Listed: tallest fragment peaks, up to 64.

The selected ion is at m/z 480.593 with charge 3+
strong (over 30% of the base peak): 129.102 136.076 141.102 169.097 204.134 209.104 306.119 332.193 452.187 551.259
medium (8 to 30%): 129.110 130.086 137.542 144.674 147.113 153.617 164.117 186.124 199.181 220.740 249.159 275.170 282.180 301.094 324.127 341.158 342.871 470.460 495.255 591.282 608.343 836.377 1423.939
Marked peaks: 169.097 = int(PA) | 141.102 = int(PA-CO) | 306.119 = b3-H2O | 129.102 = y1-H2O | 452.187 = b4 | 204.134 = y2 | 209.104 = b2 | 551.259 = b5 | 332.193 = y4 | 136.076 = imm(Y) | 495.255 = y5 | 282.180 = int(PAI) | 186.124 = y2-H2O | 147.113 = y1 | 275.170 = y3 | 608.343 = y6 | 130.086 = y1-NH3 | 324.127 = b3
Best candidate: HADQVPAIIYGAGK
Confidence: firm, 99%
Backbone bonds with an ion: 10 of 13
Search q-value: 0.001
Residues the ladder does not order: H1-A2, P6-I8

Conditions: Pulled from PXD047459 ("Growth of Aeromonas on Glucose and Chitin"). The study's record names Aeromonas bestiarum and Aeromonas rivuli. The sample: strain: DSM 13956; material: culture supernatant (secretome); medium: M9 minimal medium with amorphous chitin 0.5 g/L. Digestion: trypsin. The fragmentation method was HCD, and the measurements were made on Q Exactive HF.